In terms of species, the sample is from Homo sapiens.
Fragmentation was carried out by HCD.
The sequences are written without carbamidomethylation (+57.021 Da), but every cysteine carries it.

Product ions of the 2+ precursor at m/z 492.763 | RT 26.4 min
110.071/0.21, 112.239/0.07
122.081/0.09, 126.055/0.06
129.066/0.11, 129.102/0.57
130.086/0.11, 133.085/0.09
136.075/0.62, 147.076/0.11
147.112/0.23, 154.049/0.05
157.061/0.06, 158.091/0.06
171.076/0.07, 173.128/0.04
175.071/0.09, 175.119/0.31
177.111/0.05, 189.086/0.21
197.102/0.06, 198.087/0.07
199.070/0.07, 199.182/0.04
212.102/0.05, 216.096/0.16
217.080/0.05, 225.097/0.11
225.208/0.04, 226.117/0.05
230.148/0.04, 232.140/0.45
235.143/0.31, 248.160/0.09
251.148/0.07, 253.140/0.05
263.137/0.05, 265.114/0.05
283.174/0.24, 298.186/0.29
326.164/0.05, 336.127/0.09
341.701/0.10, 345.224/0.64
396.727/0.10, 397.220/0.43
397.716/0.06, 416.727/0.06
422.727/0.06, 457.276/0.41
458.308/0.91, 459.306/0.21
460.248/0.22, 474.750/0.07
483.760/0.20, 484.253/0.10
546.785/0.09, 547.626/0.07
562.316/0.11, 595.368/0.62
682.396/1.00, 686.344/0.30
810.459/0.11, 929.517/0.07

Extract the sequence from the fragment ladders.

The precursor m/z of 492.763 at charge 2+ translates to a neutral mass of 983.511 Da.

In the y series, reading runs from the C-terminus and begins at water plus a proton (19.018):
y1 175.119: +156.101 = R
y2 232.140: +57.021 = G
y3 345.224: +113.084 = L/I
y4 458.308: +113.084 = L/I
y5 595.368: +137.060 = H
y6 682.396: +87.028 = S
y7 810.459: +128.063 = Q
MH+ - last y ion: 174.06 = maybe S + S

Sequence with mass gaps: {174.06}QSHLLGR. L is written for L/I.

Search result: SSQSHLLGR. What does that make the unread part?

SS weighs 174.064, for the gap of 174.06.
Its calculated mass is 983.515 Da, and the precursor gives 983.511.

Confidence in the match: 99%
Interpreted peaks:
175.12: y1 +R
232.14: y2 +G
345.22: y3 +L
458.31: y4 +L
595.37: y5 +H
298.19: y5²⁺
682.40: y6 +S
341.70: y6²⁺
810.46: y7 +Q
175.07: b2 +SS
158.09: y1-NH3
396.73: y7-H2O²⁺
397.22: y7-NH3²⁺
157.06: b2-H2O
147.08: a2
483.76: precursor-H2O²⁺
484.25: precursor-NH3²⁺
197.10: int(SH-CO)
198.09: int(SQ-H2O)
216.10: int(SQ)
225.10: int(SH)
251.15: int(HL)
110.07: H immonium